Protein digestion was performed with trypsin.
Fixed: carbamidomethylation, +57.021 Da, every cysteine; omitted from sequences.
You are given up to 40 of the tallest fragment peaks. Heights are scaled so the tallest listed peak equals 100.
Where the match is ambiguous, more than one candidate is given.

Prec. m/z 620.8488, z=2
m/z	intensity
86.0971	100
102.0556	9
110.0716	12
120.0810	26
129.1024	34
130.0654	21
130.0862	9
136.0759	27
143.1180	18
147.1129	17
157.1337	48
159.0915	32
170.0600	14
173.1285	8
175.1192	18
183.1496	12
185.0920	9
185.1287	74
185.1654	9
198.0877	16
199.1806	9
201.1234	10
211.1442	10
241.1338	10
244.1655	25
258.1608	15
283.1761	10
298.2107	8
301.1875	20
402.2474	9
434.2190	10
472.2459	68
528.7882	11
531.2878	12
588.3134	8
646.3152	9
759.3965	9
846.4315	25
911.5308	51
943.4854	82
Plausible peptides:
1. AILPSLDNIER	99%
Formula: C54H93N15O18; Calculated mass: 1239.6823 Da; Share of listed intensity explained: 56%; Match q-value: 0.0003; Order not fixed by the main ion series: A1-I2, N8-E10
Peaks accounted for:
86.0971	100	imm L/I
102.0556	9	imm E
110.0716	12	none
120.0810	26	none
129.1024	34	none
130.0654	21	none
130.0862	9	none
136.0759	27	none
143.1180	18	none
147.1129	17	none
157.1337	48	a2+
159.0915	32	none
170.0600	14	none
173.1285	8	SL-CO internal
175.1192	18	y1+
183.1496	12	LP-CO internal
185.0920	9	PS internal
185.1287	74	b2+
185.1654	9	none
198.0877	16	none
199.1806	9	none
201.1234	10	SL internal
211.1442	10	LP internal
241.1338	10	none
244.1655	25	none
258.1608	15	none
283.1761	10	none
298.2107	8	b3+
301.1875	20	none
402.2474	9	none
434.2190	10	none
472.2459	68	y8++
528.7882	11	y9++
531.2878	12	y4+
588.3134	8	none
646.3152	9	y5+
759.3965	9	y6+
846.4315	25	y7+
911.5308	51	none
943.4854	82	y8+